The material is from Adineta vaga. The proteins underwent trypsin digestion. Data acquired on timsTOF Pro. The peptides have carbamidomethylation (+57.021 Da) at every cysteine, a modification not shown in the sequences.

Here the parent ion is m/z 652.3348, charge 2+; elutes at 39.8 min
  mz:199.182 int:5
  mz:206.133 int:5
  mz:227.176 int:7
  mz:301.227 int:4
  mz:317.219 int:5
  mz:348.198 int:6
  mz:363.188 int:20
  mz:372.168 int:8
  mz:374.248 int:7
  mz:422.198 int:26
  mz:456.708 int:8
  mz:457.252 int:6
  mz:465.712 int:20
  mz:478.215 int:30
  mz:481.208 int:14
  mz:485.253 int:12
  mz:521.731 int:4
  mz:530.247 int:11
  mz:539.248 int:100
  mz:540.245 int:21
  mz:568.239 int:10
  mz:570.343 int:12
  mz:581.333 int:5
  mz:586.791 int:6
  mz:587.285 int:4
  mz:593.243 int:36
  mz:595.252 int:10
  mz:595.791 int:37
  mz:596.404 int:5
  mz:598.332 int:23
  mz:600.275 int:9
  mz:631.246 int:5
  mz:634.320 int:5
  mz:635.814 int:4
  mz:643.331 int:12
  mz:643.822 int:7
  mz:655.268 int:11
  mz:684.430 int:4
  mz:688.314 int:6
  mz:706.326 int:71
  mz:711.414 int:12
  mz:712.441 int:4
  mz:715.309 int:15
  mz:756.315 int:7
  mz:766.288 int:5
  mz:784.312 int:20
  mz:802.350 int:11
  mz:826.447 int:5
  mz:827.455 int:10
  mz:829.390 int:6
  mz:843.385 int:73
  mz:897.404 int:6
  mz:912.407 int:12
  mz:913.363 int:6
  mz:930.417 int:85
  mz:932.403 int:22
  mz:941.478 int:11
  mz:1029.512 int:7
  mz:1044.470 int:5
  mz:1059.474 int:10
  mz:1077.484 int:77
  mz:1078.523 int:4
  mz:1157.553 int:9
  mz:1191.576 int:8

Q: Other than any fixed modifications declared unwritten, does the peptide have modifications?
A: None.

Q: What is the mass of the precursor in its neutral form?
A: 1302.655 Da, i.e. (m/z − 1.00728) × 2.

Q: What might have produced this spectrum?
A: LLFSHLDDSEK
Est. probability: 0.99

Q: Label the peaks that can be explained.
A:
199.182: a2+
227.176: b2+
363.188: y3+
372.168: int FSH
374.248: b3+
422.198: y7++
456.708: y8-H2O++
465.712: y8++
478.215: y4+
481.208: int HLDD
485.253: int LFSH
530.247: y9-H2O++
539.248: y9++
570.343: a5+
586.791: y10-H2O++
593.243: y5+
595.791: y10++
598.332: b5+
643.331: precursor-H2O++
643.822: precursor-NH3++
688.314: y6-H2O+
706.326: y6+
711.414: b6+
826.447: b7+
843.385: y7+
912.407: y8-H2O+
930.417: y8+
941.478: b8+
1059.474: y9-H2O+
1077.484: y9+
1157.553: b10+

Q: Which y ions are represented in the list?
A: y3, y4, y5, y6, y7, y8, y9 and y10.

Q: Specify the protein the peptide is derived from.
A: cAMP-dependent protein kinase regulatory subunit (EDS130_LOCUS24150, A0A814UMN8, Adineta ricciae), residues 166 to 176 (other genes whose proteins hold it: 3).

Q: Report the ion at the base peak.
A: It is y9++ at m/z 539.248: the last 9 residues (FSHLDDSEK), charge 2+.